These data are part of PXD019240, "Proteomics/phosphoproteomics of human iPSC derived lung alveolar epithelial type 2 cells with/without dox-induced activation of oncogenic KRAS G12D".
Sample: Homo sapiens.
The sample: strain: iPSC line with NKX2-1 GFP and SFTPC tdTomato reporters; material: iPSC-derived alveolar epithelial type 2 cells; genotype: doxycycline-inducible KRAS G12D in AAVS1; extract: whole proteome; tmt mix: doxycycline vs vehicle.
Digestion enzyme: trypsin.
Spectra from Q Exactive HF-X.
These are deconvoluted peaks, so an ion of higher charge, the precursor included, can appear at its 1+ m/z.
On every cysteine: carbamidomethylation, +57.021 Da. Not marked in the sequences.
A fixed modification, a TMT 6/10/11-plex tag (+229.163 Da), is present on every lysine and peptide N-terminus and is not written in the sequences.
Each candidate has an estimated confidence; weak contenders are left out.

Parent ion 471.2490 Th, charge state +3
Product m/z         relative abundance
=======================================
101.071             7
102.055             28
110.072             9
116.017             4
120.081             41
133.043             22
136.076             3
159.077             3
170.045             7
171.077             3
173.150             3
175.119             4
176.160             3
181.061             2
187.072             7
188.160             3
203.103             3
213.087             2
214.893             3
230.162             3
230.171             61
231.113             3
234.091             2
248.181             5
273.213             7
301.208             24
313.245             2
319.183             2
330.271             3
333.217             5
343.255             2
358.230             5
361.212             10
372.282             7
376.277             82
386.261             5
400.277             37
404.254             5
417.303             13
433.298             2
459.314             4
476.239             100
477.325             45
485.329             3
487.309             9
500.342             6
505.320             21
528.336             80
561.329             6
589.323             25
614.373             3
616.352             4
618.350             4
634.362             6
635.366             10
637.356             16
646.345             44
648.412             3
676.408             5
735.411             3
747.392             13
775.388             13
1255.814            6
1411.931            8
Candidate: MDLGECTK
Confidence: very high
PTMs: only the fixed ones
Calculated mass: 1410.7253 Da
Explained intensity: 56%
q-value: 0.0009
Observed mass: 1410.725 Da
Annotation: immonium E = 102.06, immonium C(cam) = 133.04, int. GE-28 = 159.08, int. GE = 187.07, y2-18^2+ = 230.16, whole tag = 230.17, y3^2+ = 319.18, a1 = 333.22, b1 = 361.21, y1 = 376.28, y2-18 = 459.31, b2 = 476.24, y2 = 477.33, a3 = 561.33, b3 = 589.32, a4 = 618.35, y3 = 637.36, b4 = 646.35, a5 = 747.39, b5 = 775.39